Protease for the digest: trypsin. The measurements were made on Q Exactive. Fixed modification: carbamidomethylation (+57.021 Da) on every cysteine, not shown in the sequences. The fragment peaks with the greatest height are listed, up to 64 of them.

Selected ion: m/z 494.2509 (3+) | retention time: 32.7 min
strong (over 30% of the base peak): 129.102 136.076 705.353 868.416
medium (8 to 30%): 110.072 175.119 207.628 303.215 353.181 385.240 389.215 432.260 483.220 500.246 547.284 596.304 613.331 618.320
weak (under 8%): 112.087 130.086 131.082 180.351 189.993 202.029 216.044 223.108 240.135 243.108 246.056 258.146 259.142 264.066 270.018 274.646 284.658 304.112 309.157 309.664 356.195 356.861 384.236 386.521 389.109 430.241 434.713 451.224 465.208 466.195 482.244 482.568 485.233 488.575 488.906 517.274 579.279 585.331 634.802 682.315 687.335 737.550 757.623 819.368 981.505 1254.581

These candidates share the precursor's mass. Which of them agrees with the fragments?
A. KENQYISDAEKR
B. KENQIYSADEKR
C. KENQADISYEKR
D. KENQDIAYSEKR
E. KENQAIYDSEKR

Choice B (KENQIYSADEKR). Matched b and y ions: 10 for A, 14 for B, 6 for C, 6 for D and 6 for E.

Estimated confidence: 99%
Annotated peaks: y1 = 175.119; y2 = 303.215; y3 = 432.260; y4 = 547.284; y5 = 618.320; y5(2+) = 309.664; y6 = 705.353; y6(2+) = 353.181; y7 = 868.416; y7(2+) = 434.713; y8 = 981.505; b2 = 258.146; b4 = 500.246; b5 = 613.331; y3-H2O(2+) = 207.628; b2-H2O = 240.135; b4-NH3 = 483.220; b5-NH3 = 596.304; prec-NH3(3+) = 488.575; internal NQ = 243.108; internal NQI = 356.195; internal ENQI = 485.233; Imm-R-NH3 = 112.087; Imm-Y = 136.076; prec-NH3(3+) isotope = 488.906